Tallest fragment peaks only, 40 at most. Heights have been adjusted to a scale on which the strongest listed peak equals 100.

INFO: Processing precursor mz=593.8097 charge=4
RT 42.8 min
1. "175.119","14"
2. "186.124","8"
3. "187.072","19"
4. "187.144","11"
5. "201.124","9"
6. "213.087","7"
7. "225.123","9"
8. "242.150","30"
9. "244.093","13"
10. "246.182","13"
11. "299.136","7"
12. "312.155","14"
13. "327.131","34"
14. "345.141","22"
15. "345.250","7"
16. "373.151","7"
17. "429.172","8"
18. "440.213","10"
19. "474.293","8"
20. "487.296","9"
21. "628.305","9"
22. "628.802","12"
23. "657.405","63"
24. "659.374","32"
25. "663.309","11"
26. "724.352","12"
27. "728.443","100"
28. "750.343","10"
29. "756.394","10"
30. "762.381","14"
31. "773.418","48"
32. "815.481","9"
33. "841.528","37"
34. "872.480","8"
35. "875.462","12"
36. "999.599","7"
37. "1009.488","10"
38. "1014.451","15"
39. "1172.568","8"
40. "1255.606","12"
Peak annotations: 225.123 = b2-NH3; 242.150 = b2; 246.182 = y2; 345.250 = y3; 429.172 = int(NGQE); 440.213 = b4-H2O; 474.293 = y4; 628.305 = b11-H2O 2+; 628.802 = b11-H2O 2+ M+1; 659.374 = y6; 756.394 = y7-NH3; 773.418 = y7; 872.480 = y8; 1009.488 = b9; 1172.568 = b10; 1255.606 = b11-H2O
Candidates, best first:
1. LQESEVHSVYTLNVNGQEVVK [fairly confident, 90%]
Molecular formula: C103H166N28O36; Monoisotopic mass: 2371.2020 Da; Precursor error: +3.3 ppm; Share of listed intensity explained: 34%; Backbone bonds with an ion: 9 of 20; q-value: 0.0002; Measured neutral mass: 2371.210 Da; Residues whose order the peaks leave open: L1-Q2, E3-V9, T11-N13, G16-Q17, V20-K21
Likely interfering peptide: DAGTIAGLNVVR, 2+, precursor 593.33. Ions: 175.119 = y1; 187.072 = b2; 244.093 = b3; 345.141 = b4; 657.405 = y6; 728.443 = y7; 841.528 = y8; 999.599 = y10

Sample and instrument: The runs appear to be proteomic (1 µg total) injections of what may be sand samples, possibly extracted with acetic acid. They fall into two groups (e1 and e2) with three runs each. Protein cleavage by trypsin. The spectra were recorded with HCD fragmentation.